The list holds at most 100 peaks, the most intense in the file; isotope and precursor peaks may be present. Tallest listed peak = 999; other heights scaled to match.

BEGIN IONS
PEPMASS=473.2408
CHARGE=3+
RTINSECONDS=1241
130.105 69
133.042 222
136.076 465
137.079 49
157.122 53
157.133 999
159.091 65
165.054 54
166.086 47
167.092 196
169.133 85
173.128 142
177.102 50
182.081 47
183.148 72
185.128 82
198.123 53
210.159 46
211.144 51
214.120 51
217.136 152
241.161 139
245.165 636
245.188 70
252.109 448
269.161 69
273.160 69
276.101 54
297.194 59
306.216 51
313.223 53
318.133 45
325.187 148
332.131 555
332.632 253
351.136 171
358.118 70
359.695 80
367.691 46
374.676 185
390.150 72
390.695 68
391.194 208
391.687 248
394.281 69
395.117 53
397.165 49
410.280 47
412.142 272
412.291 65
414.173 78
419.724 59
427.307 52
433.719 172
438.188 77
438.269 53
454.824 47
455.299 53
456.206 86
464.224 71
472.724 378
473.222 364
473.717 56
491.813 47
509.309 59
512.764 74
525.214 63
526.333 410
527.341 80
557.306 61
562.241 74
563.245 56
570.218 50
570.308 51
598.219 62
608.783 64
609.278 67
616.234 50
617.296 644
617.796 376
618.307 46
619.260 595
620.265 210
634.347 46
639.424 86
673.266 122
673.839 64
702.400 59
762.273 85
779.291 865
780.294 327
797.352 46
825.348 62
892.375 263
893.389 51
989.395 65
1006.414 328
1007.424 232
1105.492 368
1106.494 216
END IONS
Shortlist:
* AIKVNLC(+57.02)GH(+57.02)WY (0.75)
Fragment assignments: a2 (157.133) | y5 (779.291) | y9 2+ (617.296) | y4 (619.260) | imm(Y) (136.076) | internal-GH(+57.02) (252.109) | b5 (526.333) | y9 2+ isotope (617.796) | y8 (1105.492) | y7 (1006.414) | y5 isotope (780.294) | internal-C(+57.02)GH(+57.02) (412.142) | y6 (892.375) | y7 isotope (1007.424) | imm(C(cam)) (133.042) | y8 isotope (1106.494) | y4 isotope (620.265) | b6 (639.424) | b2 (185.128) | b5 isotope (527.341) | internal-GH(+57.02)W (438.188) | y3 (562.241) | y5 2+ (390.150) | b4-H2O (394.281) | b4 (412.291) | y7-NH3 (989.395) | imm(W) (159.091) | y10 2+ (673.839) | y9-NH3 2+ (608.783) | internal-C(+57.02)GH(+57.02)W (598.219) | b5-NH3 (509.309) | y3 isotope (563.245) | b3 (313.223) | internal-IKVN (455.299) | internal-VN (214.120) | imm(Y) isotope (137.079) | y1 (182.081)

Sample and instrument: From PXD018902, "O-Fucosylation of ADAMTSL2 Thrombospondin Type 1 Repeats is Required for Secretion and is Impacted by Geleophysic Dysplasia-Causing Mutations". Sample origin: Mus musculus. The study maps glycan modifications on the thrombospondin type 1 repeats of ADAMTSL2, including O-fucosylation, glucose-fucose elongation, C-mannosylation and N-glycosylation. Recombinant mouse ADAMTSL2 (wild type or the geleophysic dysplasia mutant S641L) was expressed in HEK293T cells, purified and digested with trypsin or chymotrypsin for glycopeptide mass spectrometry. Experimental condition: strain: HEK293T (expression host); material: purified recombinant ADAMTSL2-Myc-6xHis protein. The proteins had been digested by chymotrypsin. Spectra from Q Exactive, fragmentation method HCD.